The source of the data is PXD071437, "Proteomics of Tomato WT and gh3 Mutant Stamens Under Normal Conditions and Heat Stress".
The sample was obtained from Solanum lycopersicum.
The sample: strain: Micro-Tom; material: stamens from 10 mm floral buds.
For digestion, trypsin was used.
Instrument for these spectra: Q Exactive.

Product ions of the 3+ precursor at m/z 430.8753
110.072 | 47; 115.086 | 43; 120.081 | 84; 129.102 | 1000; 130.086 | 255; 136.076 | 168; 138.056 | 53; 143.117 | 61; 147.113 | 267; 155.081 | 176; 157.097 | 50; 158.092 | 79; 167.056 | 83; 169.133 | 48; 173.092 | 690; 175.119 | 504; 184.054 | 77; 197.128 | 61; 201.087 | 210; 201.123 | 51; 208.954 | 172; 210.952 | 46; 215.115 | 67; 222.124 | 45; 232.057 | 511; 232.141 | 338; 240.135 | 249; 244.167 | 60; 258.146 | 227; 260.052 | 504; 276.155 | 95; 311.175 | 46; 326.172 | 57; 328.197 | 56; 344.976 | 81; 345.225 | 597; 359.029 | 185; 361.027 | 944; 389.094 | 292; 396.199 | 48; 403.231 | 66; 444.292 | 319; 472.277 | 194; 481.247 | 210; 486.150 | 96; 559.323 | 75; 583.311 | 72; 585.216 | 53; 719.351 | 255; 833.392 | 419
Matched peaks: 175.12: y1; 232.14: y2; 345.23: y3; 444.29: y4; 559.32: y5; 719.35: y6; 833.39: y7; 481.25: y8²⁺; 201.09: b2; 158.09: y1-NH3; 215.12: y2-NH3; 328.20: y3-NH3; 173.09: a2
Leading candidate: AEEKNC[+57.0215]DVLGR
Match probability: 0.99
Other possibilities: none found
Modified residues: carbamidomethylation on C6 | Formula: C51H87N17O20S | Protein: HIT domain-containing protein (LOC101258804, A0A3Q7IL99) | Position in protein: 94-104 | Protein's organism: Solanum lycopersicum | Measured neutral mass: 1289.604 Da